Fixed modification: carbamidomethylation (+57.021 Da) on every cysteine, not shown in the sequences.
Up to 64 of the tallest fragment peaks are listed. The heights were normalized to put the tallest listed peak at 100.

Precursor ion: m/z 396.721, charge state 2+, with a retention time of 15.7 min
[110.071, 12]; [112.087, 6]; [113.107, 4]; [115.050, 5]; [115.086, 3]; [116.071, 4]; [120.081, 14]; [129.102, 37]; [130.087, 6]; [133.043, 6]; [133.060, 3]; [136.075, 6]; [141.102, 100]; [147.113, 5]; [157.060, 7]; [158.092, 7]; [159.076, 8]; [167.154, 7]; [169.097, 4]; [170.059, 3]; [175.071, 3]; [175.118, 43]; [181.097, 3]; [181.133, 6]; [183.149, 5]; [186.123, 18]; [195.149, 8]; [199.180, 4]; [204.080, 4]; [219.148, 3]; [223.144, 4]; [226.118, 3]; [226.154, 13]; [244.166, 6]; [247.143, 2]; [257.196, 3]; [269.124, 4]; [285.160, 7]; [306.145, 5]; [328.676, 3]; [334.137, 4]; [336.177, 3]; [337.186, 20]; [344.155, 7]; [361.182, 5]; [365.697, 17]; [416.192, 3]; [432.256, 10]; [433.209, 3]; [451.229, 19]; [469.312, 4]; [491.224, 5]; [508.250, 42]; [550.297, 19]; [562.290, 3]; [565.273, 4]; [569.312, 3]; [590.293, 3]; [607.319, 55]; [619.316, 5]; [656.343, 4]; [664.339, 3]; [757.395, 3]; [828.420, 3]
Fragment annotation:
y1 +R	175.118
y3 +GE	361.182
y4 +F	508.250
y5 +V	607.319
b2 +GK	186.123
b4 +VF	432.256
y1-NH3	158.092
y3-NH3	344.155
y4-NH3	491.224
y5-NH3	590.293
b2-NH3	169.097
a3	257.196
internal-FGE	334.137
internal-VFGE	433.209
immonium R-NH3	112.087
immonium F	120.081
Assignment: GKVFGER [high]
Modified residues: none; Elemental formula: C35H57N11O10; Bond coverage: 4 of 6; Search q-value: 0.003; Protein: Trifunctional enzyme subunit alpha, mitochondrial (HADHA, P40939); Organism: Homo sapiens; Measured neutral mass: 791.427 Da; Peptide ends: one end was not made by the enzyme; Order taken from the database: G1-K2, G5-E6

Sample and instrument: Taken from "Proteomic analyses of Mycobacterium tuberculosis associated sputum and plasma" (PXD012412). Species in the dataset: Mycobacterium tuberculosis and Homo sapiens. Sample details: extract: FASP tryptic digest. The peptides come from proteins digested with trypsin. The mass spectrometer used was Q Exactive, with HCD as the fragmentation method.